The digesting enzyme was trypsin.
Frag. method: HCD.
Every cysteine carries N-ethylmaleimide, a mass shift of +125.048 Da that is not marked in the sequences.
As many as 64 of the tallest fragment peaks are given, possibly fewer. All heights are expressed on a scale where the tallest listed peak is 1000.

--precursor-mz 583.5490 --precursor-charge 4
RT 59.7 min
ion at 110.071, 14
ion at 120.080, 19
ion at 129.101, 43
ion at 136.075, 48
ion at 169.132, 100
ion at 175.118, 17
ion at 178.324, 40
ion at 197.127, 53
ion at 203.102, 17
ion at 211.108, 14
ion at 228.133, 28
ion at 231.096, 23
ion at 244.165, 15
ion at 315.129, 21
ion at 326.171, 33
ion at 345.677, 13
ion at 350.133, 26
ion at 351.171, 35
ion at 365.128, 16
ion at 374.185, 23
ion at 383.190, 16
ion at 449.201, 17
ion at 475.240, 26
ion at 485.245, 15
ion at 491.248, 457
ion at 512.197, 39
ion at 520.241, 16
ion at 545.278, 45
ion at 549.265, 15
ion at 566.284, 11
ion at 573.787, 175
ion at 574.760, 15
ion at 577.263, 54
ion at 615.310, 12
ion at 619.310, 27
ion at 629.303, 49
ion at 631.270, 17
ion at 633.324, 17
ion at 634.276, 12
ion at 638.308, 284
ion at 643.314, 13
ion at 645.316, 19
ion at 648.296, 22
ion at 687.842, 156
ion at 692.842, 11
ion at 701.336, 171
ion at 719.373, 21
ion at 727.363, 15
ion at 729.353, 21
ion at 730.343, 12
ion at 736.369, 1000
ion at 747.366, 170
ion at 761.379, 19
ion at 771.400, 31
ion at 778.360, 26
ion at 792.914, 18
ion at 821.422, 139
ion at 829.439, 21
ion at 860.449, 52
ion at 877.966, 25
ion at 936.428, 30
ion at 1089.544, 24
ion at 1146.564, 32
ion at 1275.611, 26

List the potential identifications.
1. VQADYLGLPVEGPYKPEHYR [0.99]

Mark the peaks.
175.118 [y(1) +R], 475.240 [y(3) +HY], 701.336 [y(5) +PE], 351.171 [y(5)(2+)], 1089.544 [y(8) +PYK], 545.278 [y(8)(2+)], 1146.564 [y(9) +G], 573.787 [y(9)(2+)], 1275.611 [y(10) +E], 638.308 [y(10)(2+)], 687.842 [y(11)(2+) +V], 736.369 [y(12)(2+) +P], 491.248 [y(12)(3+)], 792.914 [y(13)(2+) +L], 821.422 [y(14)(2+) +G], 877.966 [y(15)(2+) +L], 228.133 [b(2) +VQ], 577.263 [b(5) +ADY], 747.366 [b(7) +LG], 860.449 [b(8) +L], 629.303 [y(10)-18(2+)], 727.363 [y(12)-18(2+)], 211.108 [b(2)-17], 729.353 [b(7)-18], 730.343 [b(7)-17], 549.265 [a(5)], 719.373 [a(7)], 169.132 [internal-PV-28], 197.127 [internal-PV], 315.129 [internal-QAD], 326.171 [internal-PVE], 350.133 [internal-ADY], 383.190 [internal-PVEG], 449.201 [internal-DYLG], 615.310 [internal-PYKPE], 110.071 [immonium H], 136.075 [immonium Y]

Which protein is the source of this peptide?
Adenosylhomocysteinase (AAT19DRAFT_12912, A0A2T0AD12, Rhodotorula toruloides), residues 423 to 442 (not unique: other genes encoding it, 2).

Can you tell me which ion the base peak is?
The peak at m/z 736.369 is assigned to y(12)(2+), which represents the last 12 residues (PVEGPYKPEHYR), charge 2+.

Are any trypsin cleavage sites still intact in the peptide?
It has none.